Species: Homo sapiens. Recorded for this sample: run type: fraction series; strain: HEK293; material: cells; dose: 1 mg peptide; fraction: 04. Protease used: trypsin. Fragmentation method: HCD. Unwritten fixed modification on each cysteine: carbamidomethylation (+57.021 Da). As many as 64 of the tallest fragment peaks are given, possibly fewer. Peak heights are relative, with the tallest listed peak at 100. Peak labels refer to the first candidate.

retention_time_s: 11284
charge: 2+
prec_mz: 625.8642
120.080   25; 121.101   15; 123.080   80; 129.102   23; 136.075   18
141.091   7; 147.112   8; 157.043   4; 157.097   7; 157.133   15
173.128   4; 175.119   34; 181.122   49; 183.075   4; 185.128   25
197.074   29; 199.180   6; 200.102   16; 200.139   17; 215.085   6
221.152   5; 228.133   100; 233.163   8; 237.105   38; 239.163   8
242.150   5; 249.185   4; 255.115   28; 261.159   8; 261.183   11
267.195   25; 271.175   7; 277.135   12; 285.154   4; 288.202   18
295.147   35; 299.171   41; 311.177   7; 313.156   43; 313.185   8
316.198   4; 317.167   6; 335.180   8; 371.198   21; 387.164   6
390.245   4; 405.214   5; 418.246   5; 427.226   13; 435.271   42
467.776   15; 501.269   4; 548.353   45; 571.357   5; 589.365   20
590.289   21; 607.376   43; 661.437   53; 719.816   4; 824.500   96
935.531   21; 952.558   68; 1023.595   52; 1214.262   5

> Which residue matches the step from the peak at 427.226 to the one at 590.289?
The interval measures 163.063 and matches tyrosine (Y), residue mass 163.063.

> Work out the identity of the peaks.
y1	175.119
y2	288.202
y3	435.271
y4	548.353
y5	661.437
y6	824.500
y7	952.558
y8	1023.595
b2	228.133
b3	299.171
b4	427.226
b5	590.289
y3-NH3	418.246
y7-NH3	935.531
a2	200.139
a3	271.175
internal-LA-CO	157.133
internal-LA	185.128
internal-AQ	200.102
internal-LF-CO	233.163
internal-LF	261.159
internal-LAQ	313.185
internal-QYL	405.214
immonium F	120.080
immonium Y	136.075

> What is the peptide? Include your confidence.
1. [Carbamyl]-ALAQYLLFLR 99%

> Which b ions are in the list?
b2, b3, b4 and b5.

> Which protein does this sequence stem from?
Peroxisomal membrane protein 2 (PXMP2, Q9NR77), residues 21 to 30.